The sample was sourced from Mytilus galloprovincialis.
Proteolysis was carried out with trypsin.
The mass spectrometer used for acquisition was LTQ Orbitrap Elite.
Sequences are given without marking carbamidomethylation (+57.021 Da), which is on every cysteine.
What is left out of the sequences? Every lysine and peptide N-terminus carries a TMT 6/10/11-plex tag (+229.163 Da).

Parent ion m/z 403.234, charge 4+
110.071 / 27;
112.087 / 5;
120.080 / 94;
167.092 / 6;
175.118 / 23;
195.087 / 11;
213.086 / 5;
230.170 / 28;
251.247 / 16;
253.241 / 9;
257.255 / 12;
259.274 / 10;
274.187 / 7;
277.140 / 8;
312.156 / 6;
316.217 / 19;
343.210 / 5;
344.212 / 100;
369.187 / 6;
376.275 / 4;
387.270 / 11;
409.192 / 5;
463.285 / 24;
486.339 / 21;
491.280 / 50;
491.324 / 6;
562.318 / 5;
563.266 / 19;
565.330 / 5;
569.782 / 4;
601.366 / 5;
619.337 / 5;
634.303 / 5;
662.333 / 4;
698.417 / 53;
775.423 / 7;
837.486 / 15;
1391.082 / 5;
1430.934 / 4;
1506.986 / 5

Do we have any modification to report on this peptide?
The answer is no.

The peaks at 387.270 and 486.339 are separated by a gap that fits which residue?
The peaks are 99.069 apart, matching valine (V) with residue mass 99.068.

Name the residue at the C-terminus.
R = arginine.

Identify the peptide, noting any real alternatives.
NFAGHRPDVLVR [very high, 99%]

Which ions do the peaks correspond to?
mz,ion
175.118,y1
274.187,y2
387.270,y3
486.339,y4
601.366,y5
698.417,y6
344.212,b1
491.280,b2
562.318,b3
619.337,b4
837.486,y7-17
316.217,a1
463.285,a2
167.092,int(GH-28)
195.087,int(GH)
213.086,int(PD)
312.156,int(PDV)
369.187,int(RPD)
110.071,H immonium
112.087,R-17 immonium
120.080,F immonium
230.170,cleaved tag

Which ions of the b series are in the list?
b1, b2, b3 and b4.

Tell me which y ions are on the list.
y1, y2, y3, y4, y5 and y6.